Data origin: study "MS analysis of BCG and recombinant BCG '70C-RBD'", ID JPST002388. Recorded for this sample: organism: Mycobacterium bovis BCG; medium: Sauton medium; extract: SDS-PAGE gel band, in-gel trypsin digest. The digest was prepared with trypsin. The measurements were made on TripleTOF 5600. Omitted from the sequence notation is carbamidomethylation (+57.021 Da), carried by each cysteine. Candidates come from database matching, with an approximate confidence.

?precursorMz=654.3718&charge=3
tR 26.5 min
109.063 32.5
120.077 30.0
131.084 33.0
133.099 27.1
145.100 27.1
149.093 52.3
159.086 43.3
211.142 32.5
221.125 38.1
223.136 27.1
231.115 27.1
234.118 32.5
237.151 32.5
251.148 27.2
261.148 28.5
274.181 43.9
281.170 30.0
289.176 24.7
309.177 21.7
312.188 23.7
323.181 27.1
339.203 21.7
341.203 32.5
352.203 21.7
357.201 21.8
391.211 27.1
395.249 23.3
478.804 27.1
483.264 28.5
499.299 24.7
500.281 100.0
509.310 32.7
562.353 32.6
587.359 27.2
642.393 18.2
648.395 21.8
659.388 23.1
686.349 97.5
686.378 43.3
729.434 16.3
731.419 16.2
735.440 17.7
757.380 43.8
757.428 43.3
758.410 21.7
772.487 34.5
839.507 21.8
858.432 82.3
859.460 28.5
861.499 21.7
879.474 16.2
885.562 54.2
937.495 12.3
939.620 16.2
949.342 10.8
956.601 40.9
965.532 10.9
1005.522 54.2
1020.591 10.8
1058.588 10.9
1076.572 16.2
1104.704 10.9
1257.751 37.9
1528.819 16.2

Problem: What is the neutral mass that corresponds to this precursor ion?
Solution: 1960.094 Da = 3 × (m/z − 1.00728).

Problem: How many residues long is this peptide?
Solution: Peptide length = 17 residues.

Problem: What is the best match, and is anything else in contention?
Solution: LHTPLPLLAFTAWPEVR (99%)

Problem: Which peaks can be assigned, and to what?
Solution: 500.281 = y4; 686.349 = y5; 858.432 = y7; 1005.522 = y8; 1076.572 = y9; 251.148 = b2; 352.203 = b3; 659.388 = b6; 772.487 = b7; 885.562 = b8; 956.601 = b9; 478.804 = b9^2+; 731.419 = b13^2+; 483.264 = y4-NH3; 1257.751 = b12-H2O

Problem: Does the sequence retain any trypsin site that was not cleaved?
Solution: No.

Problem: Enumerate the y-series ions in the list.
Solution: y4, y5, y7, y8 and y9.

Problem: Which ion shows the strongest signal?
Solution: Ion y4 is the peak at m/z 500.281: the last 4 residues (PEVR), charge 1+.

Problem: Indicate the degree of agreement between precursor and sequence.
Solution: Theoretical m/z = 654.3718, thus error = +0.1 ppm.